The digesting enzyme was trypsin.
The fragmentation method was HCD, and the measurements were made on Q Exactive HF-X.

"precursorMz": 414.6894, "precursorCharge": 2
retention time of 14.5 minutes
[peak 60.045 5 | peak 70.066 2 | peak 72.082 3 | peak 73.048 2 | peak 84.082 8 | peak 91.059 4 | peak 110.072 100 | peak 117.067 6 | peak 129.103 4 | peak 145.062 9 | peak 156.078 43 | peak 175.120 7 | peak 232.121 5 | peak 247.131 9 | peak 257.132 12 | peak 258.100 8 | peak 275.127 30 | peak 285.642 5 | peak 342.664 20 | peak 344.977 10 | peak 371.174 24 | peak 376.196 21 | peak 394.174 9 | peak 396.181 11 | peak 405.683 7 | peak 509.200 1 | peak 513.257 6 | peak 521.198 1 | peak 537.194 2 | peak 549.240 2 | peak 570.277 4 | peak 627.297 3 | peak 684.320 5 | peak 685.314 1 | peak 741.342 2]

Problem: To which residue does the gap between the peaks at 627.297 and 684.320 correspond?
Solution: Spacing 57.023 -> glycine (G), residue mass 57.021.

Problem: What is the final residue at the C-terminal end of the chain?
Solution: R, arginine.

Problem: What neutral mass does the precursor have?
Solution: (m/z − 1.00728) × 2 = 827.364 Da.

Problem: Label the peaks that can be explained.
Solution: 175.120 -> y1, 376.196 -> y4, 513.257 -> y5, 257.132 -> y5(2+), 570.277 -> y6, 285.642 -> y6(2+), 627.297 -> y7, 684.320 -> y8, 342.664 -> y8(2+), 741.342 -> y9, 371.174 -> y9(2+), 145.062 -> b2, 60.045 -> a1, 117.067 -> a2, 405.683 -> precursor-H2O(2+), 110.072 -> imm(H)

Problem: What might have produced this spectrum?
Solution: SGGGGHGGSR
Chance of being right: 99%

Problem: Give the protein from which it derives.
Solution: ATP-dependent RNA helicase DDX3X (Ddx3x, Q62167), residues 623 to 632.

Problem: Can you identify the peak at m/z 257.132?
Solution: m/z 257.132 is assigned as y5(2+), that is, the last 5 residues (HGGSR), charge 2+.